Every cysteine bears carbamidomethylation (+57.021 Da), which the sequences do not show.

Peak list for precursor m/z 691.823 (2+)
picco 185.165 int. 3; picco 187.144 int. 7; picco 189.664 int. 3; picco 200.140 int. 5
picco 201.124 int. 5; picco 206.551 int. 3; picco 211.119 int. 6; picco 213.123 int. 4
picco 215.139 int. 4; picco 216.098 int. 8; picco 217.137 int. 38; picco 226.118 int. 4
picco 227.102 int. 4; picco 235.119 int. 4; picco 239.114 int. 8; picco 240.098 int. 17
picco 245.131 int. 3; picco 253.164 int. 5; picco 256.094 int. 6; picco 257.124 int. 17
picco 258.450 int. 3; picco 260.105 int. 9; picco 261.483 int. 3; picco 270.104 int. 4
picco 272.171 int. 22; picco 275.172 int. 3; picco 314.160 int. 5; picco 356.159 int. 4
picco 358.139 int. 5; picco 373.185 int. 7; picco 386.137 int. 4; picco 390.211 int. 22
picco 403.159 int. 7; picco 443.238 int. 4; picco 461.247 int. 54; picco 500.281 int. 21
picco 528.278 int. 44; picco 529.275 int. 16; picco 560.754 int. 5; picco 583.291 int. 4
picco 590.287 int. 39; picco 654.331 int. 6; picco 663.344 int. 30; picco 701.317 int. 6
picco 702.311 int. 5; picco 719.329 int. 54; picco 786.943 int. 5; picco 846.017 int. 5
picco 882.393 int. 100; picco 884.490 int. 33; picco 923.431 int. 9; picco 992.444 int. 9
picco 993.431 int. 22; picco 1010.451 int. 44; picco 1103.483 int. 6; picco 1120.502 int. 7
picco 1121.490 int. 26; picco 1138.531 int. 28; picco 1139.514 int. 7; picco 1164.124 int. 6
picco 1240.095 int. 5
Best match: LMQQYEEASQR
Reliability: firm, 99%
Molecular formula: C57H91N17O21S
Bond coverage: 7 of 10
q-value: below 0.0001
Protein match: Paraflagellar rod protein (LMXM_05_0920, E9AKJ8)
Protein's organism: Leishmania mexicana
Observed mass: 1381.631 Da
Stretches of unproven order: L1-M2, S9-R11
Matched peaks: 390.21: y(3), 461.25: y(4), 590.29: y(5), 719.33: y(6), 882.39: y(7), 1010.45: y(8), 245.13: b(2), 993.43: b(8), 443.24: y(4)-H2O, 701.32: y(6)-H2O, 992.44: y(8)-H2O, 1120.50: y(9)-H2O, 1121.49: y(9)-NH3, 560.75: y(9)-H2O 2+, 356.16: b(3)-NH3, 217.14: a(2), 216.10: internal SQ, 257.12: internal QQ, 260.11: internal MQ

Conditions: The origin of the sample is Leishmania mexicana MHOM/GT/2001/U1103. The sample: strain: MHOM/GT/2001/U1103 Cas9 T7; material: flagellar skeletons (axonemes) of promastigotes; genotype: parental (Cas9 T7); extract: detergent- and salt-insoluble flagellar skeleton fraction. The proteins were cleaved with trypsin. Instrument = Q Exactive; fragmentation = HCD.